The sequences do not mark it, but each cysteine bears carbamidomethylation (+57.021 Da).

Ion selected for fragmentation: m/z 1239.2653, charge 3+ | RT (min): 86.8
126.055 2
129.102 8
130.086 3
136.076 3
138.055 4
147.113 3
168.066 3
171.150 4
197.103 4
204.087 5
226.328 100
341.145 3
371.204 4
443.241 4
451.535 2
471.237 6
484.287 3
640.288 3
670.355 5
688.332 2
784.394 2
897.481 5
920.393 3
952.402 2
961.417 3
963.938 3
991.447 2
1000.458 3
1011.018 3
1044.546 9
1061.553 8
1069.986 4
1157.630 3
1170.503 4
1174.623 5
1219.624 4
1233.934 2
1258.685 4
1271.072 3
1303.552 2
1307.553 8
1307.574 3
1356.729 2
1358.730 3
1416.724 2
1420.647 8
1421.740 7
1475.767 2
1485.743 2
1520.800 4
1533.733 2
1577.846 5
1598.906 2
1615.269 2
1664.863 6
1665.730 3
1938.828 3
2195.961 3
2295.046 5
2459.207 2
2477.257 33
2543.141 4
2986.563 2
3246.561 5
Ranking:
#1 VFSHPQDCAQHLMNGDTLSGVYTIFLNGELSHK (prob. 90%)
Calculated monoisotopic mass: 3714.7559 Da | Precursor mass error: +4.9 ppm | Bonds covered: 19 of 32 | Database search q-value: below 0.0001 | From protein: Tenascin-R (Tnr, Q05546) | Position in protein: 1129-1161 | Taxon: Rattus norvegicus | Neutral mass: 3714.774 Da | Residues the ladder does not order: V1-H4, P5-Q10, M13-N14, G15-T17, G28-E29, S31-H32
Peak annotations: {"y1-H2O": 129.102, "y1-NH3": 130.086, "imm. Y": 136.076, "y1": 147.113, "PQD internal": 341.145, "y3": 371.204, "a4": 443.241, "b4": 471.237, "y4": 484.287, "y6": 670.355, "y7": 784.394, "y8": 897.481, "b17-NH3++": 961.417, "y9": 1044.546, "b19++": 1069.986, "y10": 1157.630, "b10": 1170.503, "y11": 1258.685, "b23-H2O++": 1271.072, "b11": 1307.553, "b12": 1420.647, "y12": 1421.740, "y13": 1520.800, "y14": 1577.846, "y15": 1664.863, "b14": 1665.730, "b17": 1938.828, "b20": 2195.961, "b21": 2295.046}

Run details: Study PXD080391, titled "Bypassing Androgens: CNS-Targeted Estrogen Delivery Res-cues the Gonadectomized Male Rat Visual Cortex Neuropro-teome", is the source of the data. Organism: Rattus norvegicus. Visual cortex homogenized in 8 M urea, reduced, alkylated, trypsin digested, C18 cleanup; nanoLC on PepMap Neo C18 with Orbitrap Exploris 480, positive mode, DDA (90 min gradient) and DIA (60 min, variable 8 m/z windows). Sample conditions: strain: Brown Norway; material: visual cortex; treatment: orchiectomy. The digesting enzyme was trypsin. The mass spectrometer was Orbitrap Exploris 480.